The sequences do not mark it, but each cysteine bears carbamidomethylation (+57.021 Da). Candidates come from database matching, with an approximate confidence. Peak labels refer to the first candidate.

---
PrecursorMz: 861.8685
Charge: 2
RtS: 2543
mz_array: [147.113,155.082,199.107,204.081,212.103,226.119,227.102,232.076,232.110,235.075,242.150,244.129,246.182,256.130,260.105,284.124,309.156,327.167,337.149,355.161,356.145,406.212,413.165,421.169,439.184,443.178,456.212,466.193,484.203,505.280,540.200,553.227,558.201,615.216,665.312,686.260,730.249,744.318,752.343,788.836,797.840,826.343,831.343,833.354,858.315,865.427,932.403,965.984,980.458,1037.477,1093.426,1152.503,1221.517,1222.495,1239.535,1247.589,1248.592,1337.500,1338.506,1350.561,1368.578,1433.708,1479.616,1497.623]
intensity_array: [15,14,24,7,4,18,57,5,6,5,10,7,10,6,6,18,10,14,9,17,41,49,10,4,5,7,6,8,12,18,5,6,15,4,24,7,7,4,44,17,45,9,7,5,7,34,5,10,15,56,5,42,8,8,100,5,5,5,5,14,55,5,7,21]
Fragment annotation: 147.11 (y_1) | 246.18 (y_2) | 406.21 (y_3) | 505.28 (y_4) | 665.31 (y_5) | 752.34 (y_6) | 865.43 (y_7) | 980.46 (y_8) | 1037.48 (y_9) | 1152.50 (y_10) | 1239.54 (y_11) | 1368.58 (y_12) | 1497.62 (y_13) | 797.84 (y_14^2) | 826.34 (y_15^2) | 226.12 (b_3) | 355.16 (b_4) | 484.20 (b_5) | 686.26 (b_7) | 858.32 (b_9) | 1221.52 (y_11-H2O) | 1350.56 (y_12-H2O) | 1479.62 (y_13-H2O) | 788.84 (y_14-H2O^2) | 337.15 (b_4-H2O) | 466.19 (b_5-H2O) | 553.23 (b_6-H2O) | 327.17 (a_4) | 456.21 (a_5) | 155.08 (internal GP) | 199.11 (internal PE-CO) | 227.10 (internal PE) | 232.11 (internal CV-CO) | 260.11 (internal CV) | 284.12 (internal GPE) | 356.15 (internal PEE) | 413.17 (internal GPEE) | 443.18 (internal PEES) | 558.20 (internal PEESD)
Interpretation: AGPEESDGDLSCVCVK (confidence 99%)
Mods: only the fixed ones; Elemental formula: C68H111N19O29S2; Calculated mass: 1721.7237 Da; Mass error: -0.7 ppm; Taxon: Mus musculus; Neutral mass: 1721.722 Da; Peptide ends: one end was not made by the enzyme

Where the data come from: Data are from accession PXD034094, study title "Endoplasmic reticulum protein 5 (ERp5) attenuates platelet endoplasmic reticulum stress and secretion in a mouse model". The material is from Mus musculus. Conditions of this sample: genotype: wild type; material: platelet releasate; treatment: thrombin 0.5 U/ml; time: 5 min; sex: male. Peptides were generated by digestion with trypsin. Spectra were recorded on Q Exactive HF using HCD fragmentation.